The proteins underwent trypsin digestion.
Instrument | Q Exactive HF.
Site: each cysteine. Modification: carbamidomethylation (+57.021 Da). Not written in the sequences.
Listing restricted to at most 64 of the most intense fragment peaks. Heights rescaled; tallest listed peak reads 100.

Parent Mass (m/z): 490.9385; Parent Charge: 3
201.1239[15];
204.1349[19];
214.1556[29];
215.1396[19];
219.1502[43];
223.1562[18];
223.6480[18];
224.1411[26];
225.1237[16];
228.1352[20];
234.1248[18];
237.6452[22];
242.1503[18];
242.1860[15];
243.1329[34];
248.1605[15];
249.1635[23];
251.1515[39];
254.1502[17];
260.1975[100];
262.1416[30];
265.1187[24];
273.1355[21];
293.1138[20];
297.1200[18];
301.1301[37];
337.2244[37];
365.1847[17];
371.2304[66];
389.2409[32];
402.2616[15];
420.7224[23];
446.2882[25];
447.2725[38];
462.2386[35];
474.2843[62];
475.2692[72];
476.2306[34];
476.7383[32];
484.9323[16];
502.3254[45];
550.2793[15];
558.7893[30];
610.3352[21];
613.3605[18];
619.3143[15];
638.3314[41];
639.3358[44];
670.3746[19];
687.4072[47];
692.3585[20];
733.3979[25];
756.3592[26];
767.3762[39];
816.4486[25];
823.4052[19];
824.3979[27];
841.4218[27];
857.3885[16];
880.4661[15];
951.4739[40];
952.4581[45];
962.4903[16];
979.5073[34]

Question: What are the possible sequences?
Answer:
1) QIIHYEGQIELK (99%)

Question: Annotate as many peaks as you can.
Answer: a2 at 214.16 | IE-CO internal at 215.14 | IH-CO internal at 223.16 | b2-H2O at 224.14 | b2-NH3 at 225.12 | b4-H2O++ at 237.65 | b2 at 242.15 | y2-H2O at 242.19 | IE internal at 243.13 | IH internal at 251.15 | y2 at 260.20 | YE-CO internal at 265.12 | HY-CO internal at 273.14 | YE internal at 293.11 | HY internal at 301.13 | b3-H2O at 337.22 | y3-H2O at 371.23 | y3 at 389.24 | b4-H2O at 474.28 | b4-NH3 at 475.27 | parent-H2O+++ at 484.93 | y4 at 502.33 | y9-NH3++ at 550.28 | y9++ at 558.79 | y5-NH3 at 613.36 | b5-NH3 at 638.33 | y6-NH3 at 670.37 | y6 at 687.41 | b6-NH3 at 767.38 | y7 at 816.45 | b7-H2O at 823.41 | b7-NH3 at 824.40 | b7 at 841.42 | b8-H2O at 951.47 | b8-NH3 at 952.46 | y8-NH3 at 962.49 | y8 at 979.51

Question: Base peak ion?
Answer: Ion: y2. m/z: 260.1975. Corresponds to the last 2 residues (LK), charge 1+.

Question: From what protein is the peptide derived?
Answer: Apolipophorin isoform X1 (LOC113521068, A0A6J1X726), residues 1596 to 1607.

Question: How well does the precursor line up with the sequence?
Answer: Calc. m/z 490.9366, error +4.0 ppm.

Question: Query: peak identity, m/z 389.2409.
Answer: m/z 389.2409 = y3; the last 3 residues (ELK), charge 1+.